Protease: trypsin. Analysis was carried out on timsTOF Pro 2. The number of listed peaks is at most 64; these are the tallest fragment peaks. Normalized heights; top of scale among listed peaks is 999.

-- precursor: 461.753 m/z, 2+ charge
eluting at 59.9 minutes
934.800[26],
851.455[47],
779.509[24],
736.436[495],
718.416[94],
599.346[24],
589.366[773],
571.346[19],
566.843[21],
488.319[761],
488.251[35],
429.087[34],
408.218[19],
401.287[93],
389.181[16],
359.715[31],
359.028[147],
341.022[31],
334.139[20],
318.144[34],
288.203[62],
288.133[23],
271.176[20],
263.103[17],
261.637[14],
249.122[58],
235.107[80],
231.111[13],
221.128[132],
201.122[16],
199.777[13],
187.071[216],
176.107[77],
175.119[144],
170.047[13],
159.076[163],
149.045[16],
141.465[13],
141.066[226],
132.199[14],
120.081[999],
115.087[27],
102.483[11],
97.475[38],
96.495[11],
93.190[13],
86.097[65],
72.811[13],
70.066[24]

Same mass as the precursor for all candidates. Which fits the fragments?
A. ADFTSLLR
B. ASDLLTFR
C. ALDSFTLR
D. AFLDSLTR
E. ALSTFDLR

A. b and y ions matched: 9 for A, 3 for B, 3 for C, 2 for D and 3 for E.

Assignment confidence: very strong, 99%
What each peak is: 175.12 y1; 288.20 y2; 401.29 y3; 488.32 y4; 589.37 y5; 736.44 y6; 851.46 y7; 187.07 b2; 334.14 b3; 271.18 y2-NH3; 359.72 y6-H2O++; 159.08 a2; 201.12 int(SL); 221.13 int(FT-CO); 231.11 int(FT-H2O); 235.11 int(DF-CO); 249.12 int(FT); 263.10 int(DF); 86.10 L/I immonium; 120.08 F immonium